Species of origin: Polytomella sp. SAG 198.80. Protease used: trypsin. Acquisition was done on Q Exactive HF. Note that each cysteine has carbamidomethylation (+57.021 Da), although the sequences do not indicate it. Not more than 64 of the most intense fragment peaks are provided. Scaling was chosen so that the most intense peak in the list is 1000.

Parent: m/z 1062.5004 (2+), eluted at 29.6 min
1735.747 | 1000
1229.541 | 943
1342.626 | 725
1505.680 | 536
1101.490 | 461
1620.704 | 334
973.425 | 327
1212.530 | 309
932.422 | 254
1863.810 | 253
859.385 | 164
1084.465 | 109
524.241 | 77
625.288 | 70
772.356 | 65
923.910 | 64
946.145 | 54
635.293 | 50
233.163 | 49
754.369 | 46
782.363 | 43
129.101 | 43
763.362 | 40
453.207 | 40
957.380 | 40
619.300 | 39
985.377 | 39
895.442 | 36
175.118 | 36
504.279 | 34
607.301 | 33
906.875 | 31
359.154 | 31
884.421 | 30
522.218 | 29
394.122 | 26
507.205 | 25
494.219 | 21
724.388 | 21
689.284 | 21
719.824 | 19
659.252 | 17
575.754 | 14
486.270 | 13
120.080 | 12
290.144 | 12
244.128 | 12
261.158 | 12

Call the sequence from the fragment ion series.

Precursor m/z = 1062.5004, charge = 2+, neutral mass = 2122.986 Da.

Reading the y ions from the C-terminus, with water plus a proton (19.018) as the start:
y1 175.118: +156.100 = R
y2 290.144: +115.026 = D
y3 453.207: +163.063 = Y
y4 524.241: +71.034 = A
y5 625.288: +101.047 = T
y6 772.356: +147.068 = F
y7 859.385: +87.029 = S
y8 973.425: +114.040 = N
y9 1101.490: +128.065 = Q
y10 1229.541: +128.051 = Q
y11 1342.626: +113.085 = L/I
y12 1505.680: +163.054 = Y
y13 1620.704: +115.024 = D
y14 1735.747: +115.043 = D
Delta mass, final y ion to intact peptide (MH+): 388.25 = a gap that this step does not resolve

b series, N-terminal residue first, counted from a proton (1.007):
b2 261.158: +260.151 = a gap that fits F + L/I (order open)
b4 504.279: +243.121 = a gap that fits D + K, or R + S (order open)
b5 619.300: +115.021 = D
b6 782.363: +163.063 = Y
b7 895.442: +113.079 = L/I

From b 261.158, y 1735.747 and the neutral mass: 128.10 = K

From these steps alone: [260.151 Da]KDDYLQQNSFTAYDR. L = Leu or Ile.

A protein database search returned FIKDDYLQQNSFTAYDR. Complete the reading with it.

260.151: FI, 260.152 by calculation
Whole peptide: calculated 2122.996 Da, measured 2122.986.

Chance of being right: 99%
Peaks accounted for:
175.12: y1
290.14: y2
453.21: y3
524.24: y4
625.29: y5
772.36: y6
859.39: y7
973.43: y8
1101.49: y9
1229.54: y10
1342.63: y11
1505.68: y12
1620.70: y13
1735.75: y14
1863.81: y15
932.42: y15^2+
261.16: b2
504.28: b4
619.30: b5
782.36: b6
895.44: b7
1084.47: y9-NH3
1212.53: y10-NH3
923.91: y15-NH3^2+
486.27: b4-H2O
233.16: a2
754.37: a6
244.13: int KD
359.15: int KDD
394.12: int DDY
507.21: int DDYL
522.22: int KDDY
120.08: Imm-F